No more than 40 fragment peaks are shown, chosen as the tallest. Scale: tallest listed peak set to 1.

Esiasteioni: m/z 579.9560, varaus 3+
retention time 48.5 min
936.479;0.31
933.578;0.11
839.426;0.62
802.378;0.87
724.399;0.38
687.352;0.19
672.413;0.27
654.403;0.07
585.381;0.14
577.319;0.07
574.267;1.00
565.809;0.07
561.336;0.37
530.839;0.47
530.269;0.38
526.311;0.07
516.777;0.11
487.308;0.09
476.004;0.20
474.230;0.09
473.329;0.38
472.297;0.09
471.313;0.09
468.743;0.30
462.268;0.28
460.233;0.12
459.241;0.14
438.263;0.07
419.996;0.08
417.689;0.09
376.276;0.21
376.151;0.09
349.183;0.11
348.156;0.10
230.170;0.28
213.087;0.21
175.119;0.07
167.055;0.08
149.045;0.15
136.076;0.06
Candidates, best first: {"[+229.1629]-GGDDLDPN[+0.9840]YVLSSR": 0.99}
Modified residues: a TMT 6/10/11-plex tag on the N-terminus and deamidation on N8
Mass error: +2.4 ppm
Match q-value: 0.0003
Measured neutral mass: 1736.846 Da
Peaks accounted for: 574.267 [b4], 802.378 [b6], 839.426 [y7], 724.399 [y6], 561.336 [y5], 936.479 [y8], 468.743 [y8^2+], 230.170 [whole tag], 462.268 [y4], 213.087 [int(DP)], 687.352 [b5], 459.241 [b3], 460.233 [y8-NH3^2+], 349.183 [y3], 376.151 [int(PN[+0.9840]Y)], 175.119 [y1], 136.076 [imm(Y)]

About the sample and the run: Organism of origin: Mus musculus. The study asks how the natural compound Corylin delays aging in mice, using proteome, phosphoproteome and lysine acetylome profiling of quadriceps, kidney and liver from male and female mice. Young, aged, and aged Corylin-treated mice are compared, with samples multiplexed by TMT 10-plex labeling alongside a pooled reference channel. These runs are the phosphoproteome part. Sample details: strain: C57BL/6J; material: quadriceps muscle; extract: TiO2 phosphopeptide enrichment (acetyl-lysine flow-through); sex: male; mixed groups: young, aged, aged + Corylin, pooled reference. Enzyme used for proteolysis: trypsin. Tandem mass spectra were obtained on Orbitrap Fusion Lumos.